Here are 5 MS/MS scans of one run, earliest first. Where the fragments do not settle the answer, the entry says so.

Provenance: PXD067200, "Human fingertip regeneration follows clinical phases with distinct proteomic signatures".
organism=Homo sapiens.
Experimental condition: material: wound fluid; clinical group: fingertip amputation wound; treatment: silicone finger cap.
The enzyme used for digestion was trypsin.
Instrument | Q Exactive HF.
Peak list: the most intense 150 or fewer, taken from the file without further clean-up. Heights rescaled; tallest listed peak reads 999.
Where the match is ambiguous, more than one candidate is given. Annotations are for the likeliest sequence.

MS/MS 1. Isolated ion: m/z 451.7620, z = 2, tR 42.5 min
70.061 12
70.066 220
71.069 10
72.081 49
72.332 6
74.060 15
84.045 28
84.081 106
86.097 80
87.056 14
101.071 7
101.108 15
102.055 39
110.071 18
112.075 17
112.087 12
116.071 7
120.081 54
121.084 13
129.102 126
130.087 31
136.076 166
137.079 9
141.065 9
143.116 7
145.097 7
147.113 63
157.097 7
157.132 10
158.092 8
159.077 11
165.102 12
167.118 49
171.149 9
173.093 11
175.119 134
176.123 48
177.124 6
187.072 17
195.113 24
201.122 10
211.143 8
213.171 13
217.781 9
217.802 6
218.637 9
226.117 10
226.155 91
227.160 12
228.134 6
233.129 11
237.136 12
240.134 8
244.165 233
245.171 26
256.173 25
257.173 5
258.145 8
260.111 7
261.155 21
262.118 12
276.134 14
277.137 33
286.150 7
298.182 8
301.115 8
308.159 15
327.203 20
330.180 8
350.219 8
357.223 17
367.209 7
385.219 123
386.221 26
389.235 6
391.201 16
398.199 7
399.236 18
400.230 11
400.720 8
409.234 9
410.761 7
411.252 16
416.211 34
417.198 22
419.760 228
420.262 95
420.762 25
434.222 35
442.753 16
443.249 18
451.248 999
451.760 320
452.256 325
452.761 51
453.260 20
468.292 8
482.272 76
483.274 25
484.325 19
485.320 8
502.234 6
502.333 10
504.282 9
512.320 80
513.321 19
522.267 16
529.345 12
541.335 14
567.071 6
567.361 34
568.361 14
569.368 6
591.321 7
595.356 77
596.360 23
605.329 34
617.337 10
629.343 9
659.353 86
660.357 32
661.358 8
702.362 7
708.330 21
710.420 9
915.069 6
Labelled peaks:
70.066  imm(P)
71.069  imm(P) isotope
72.081  imm(V)
74.060  imm(T)
84.081  imm(K-NH3)
86.097  imm(L/I)
101.108  imm(K)
112.087  imm(R-NH3)
129.102  y1-H2O
130.087  y1-NH3
147.113  y1
226.155  y2-H2O
227.160  y2-H2O isotope
244.165  y2
245.171  y2 isotope
298.182  b2
327.203  y3-CH4SO
330.180  b5(2+)
391.201  y3
399.236  b3
419.760  prec-CH4SO(2+)
420.262  prec-CH4SO(2+) isotope
420.762  prec-CH4SO(2+) 2nd isotope
442.753  prec-H2O(2+)
443.249  prec-NH3(2+)
451.760  prec(2+)
484.325  a4
504.282  y4
512.320  b4
513.321  b4 isotope
541.335  y5-CH4SO
595.356  b5-CH4SO
596.360  b5-CH4SO isotope
605.329  y5
659.353  b5
660.357  b5 isotope
661.358  b5 2nd isotope
Suggested sequence: (+42.01)-RVTIM(+15.99)PK [likely, 80%]
Observed mass: 901.509 Da

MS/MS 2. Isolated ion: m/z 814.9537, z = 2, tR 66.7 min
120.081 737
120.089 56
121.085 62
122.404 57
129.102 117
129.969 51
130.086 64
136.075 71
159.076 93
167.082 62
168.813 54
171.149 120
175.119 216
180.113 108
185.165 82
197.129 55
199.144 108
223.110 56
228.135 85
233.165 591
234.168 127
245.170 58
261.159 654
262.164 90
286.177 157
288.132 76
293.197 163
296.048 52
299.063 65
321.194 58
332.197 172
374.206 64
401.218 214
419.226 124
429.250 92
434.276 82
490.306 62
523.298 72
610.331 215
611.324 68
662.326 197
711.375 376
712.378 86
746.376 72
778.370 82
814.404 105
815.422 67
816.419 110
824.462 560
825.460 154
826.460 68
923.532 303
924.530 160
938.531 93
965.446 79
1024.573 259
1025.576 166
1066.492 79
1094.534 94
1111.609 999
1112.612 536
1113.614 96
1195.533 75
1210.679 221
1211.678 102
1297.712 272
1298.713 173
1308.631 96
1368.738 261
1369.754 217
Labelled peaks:
120.081  imm(F)
121.085  imm(F) isotope
136.075  imm(Y)
159.076  int. AS
175.119  y1
233.165  a2
234.168  a2 isotope
261.159  b2
262.164  b2 isotope
332.197  b3
374.206  int. TSK(+57.02)
401.218  b4-H2O
419.226  b4
523.298  y3
610.331  y4
711.375  y5
712.378  y5 isotope
824.462  y6
825.460  y6 isotope
826.460  y6 2nd isotope
923.532  y7
924.530  y7 isotope
1024.573  y8
1025.576  y8 isotope
1111.609  y9
1112.612  y9 isotope
1113.614  y9 2nd isotope
1210.679  y10
1211.678  y10 isotope
1297.712  y11
1298.713  y11 isotope
1368.738  y12
Suggested sequence: FLASVSTVLTSK(+57.02)YR [likely, 75%]
Observed mass: 1627.893 Da

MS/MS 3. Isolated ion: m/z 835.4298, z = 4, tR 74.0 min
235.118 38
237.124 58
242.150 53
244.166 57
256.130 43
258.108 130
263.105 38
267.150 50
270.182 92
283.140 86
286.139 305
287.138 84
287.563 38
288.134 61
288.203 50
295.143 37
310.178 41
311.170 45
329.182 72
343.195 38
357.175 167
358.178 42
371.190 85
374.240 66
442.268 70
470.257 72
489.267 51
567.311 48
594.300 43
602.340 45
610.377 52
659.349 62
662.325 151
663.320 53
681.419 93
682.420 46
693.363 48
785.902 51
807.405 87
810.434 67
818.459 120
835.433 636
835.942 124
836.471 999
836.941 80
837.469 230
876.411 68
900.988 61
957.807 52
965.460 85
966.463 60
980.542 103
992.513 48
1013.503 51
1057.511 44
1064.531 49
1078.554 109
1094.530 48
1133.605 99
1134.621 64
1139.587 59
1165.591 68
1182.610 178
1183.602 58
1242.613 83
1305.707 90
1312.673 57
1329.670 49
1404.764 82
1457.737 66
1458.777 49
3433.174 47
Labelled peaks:
242.150  int. AVA
258.108  int. ADA
283.140  int. PNA
286.139  b3
288.203  y2
329.182  a4
343.195  int. ALSA
357.175  b4
358.178  b4 isotope
371.190  int. ADAL
442.268  a5
470.257  b5
567.311  y9(2+)
610.377  y4
681.419  y5
682.420  y5 isotope
818.459  y6
1094.530  b22-H2O(2+)
1133.605  y9
1242.613  y22(2+)
1404.764  y12
Suggested sequence: VADALTNAVAHVDDM(+15.99)PNALSALSDLHAHK(+57.02)LR [unlikely, 20%]; VADALTNAVAHVDDM(+15.99)PNALSALSDLHAH(+57.02)KLR [unlikely, 20%]
Same sequence; the site is what is uncertain.
Observed mass: 3337.690 Da

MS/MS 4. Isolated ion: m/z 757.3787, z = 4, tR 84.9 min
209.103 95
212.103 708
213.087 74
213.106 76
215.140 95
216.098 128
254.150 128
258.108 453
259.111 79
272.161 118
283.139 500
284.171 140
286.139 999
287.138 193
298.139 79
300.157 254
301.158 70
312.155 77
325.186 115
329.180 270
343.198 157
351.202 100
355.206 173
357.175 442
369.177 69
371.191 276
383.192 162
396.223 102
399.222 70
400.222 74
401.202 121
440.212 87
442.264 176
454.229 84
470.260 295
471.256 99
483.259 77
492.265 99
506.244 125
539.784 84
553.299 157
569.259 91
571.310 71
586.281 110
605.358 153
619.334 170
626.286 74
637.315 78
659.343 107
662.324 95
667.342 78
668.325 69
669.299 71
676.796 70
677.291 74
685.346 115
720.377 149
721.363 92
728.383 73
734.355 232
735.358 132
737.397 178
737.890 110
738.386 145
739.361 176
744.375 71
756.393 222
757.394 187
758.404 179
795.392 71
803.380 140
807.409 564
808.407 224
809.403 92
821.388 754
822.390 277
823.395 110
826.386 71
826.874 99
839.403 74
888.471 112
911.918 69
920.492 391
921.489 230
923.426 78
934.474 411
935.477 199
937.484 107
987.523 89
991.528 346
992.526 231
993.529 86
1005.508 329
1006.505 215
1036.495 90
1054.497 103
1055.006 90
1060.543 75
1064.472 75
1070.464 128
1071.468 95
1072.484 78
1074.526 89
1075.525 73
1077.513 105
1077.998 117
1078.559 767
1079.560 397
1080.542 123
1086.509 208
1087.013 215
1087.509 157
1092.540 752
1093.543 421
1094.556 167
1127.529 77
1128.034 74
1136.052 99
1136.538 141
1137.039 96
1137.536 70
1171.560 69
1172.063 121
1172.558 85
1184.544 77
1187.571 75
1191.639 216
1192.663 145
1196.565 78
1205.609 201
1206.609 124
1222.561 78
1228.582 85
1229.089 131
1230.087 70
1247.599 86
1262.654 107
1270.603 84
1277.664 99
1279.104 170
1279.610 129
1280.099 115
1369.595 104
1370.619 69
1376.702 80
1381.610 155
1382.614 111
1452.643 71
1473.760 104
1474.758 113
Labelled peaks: no ion series assigned
Suggested sequence: unknown
Observed mass: 3025.486 Da

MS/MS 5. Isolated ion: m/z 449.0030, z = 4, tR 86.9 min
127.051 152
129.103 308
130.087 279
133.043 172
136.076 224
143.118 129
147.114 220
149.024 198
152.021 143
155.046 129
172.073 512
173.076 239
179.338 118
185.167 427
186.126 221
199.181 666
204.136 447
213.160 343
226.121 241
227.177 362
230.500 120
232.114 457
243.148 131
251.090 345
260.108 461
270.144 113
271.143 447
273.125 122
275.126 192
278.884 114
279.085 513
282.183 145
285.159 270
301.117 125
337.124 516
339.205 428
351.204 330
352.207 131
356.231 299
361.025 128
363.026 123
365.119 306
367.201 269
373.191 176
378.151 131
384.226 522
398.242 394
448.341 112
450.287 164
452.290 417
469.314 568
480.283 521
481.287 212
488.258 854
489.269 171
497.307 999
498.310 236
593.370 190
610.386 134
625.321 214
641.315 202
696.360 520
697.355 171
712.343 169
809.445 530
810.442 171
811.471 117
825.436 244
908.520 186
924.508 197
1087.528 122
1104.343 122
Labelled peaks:
129.103  y1-H2O
130.087  y1-NH3
133.043  imm(C(cam))
147.114  y1
186.126  y2-H2O
199.181  a2
204.136  y2
227.177  b2
271.143  int. GNV
351.204  y3
352.207  y3 isotope
373.191  int. LVC(+57.02)
384.226  int. LGNV
398.242  b4
469.314  a5
480.283  b5-NH3
481.287  b5-NH3 isotope
488.258  y4
497.307  b5
498.310  b5 isotope
593.370  b6-NH3
610.386  b6
641.315  y5
712.343  y6
825.436  y7
924.508  y8
Suggested sequence: LLGNVLVC(+57.02)VLAH(+15.99)HFGK [unlikely, 35%]
Observed mass: 1791.983 Da